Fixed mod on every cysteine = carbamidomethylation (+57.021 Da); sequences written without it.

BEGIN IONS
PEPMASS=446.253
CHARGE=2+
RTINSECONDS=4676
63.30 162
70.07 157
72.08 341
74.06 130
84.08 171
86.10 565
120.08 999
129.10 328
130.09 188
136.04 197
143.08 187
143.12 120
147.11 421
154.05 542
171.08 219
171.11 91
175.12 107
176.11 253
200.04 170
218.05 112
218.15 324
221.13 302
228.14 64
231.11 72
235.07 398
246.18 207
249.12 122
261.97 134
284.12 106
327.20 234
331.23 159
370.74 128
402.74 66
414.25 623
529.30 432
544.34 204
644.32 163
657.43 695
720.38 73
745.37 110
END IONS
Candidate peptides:
* SM(+15.99)LNVIAK (99%)
PTMs: oxidation on M2
Formula: C38H70N10O12S
Explained intensity: 50%
Neutral mass: 890.491 Da
Peak annotations: immonium V (72.08) | immonium K-NH3 (84.08) | immonium L/I (86.10) | y1-H2O (129.10) | y1-NH3 (130.09) | y1 (147.11) | b2-CH4SO (171.08) | y2 (218.15) | b2 (235.07) | internal-LNV (327.20) | y3 (331.23) | y7-CH4SO(2+) (370.74) | y7(2+) (402.74) | p-CH4SO(2+) (414.25) | y5 (544.34) | y6 (657.43)

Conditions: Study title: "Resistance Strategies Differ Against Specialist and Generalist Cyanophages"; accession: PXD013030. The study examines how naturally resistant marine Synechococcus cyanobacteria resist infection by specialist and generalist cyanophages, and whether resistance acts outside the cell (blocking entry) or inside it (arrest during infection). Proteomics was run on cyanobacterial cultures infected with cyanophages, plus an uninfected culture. Sample conditions: organism: Synechococcus; treatment: cyanophage infection. The digest was prepared with trypsin. Peptides were fragmented with HCD and the spectra were recorded on Q Exactive.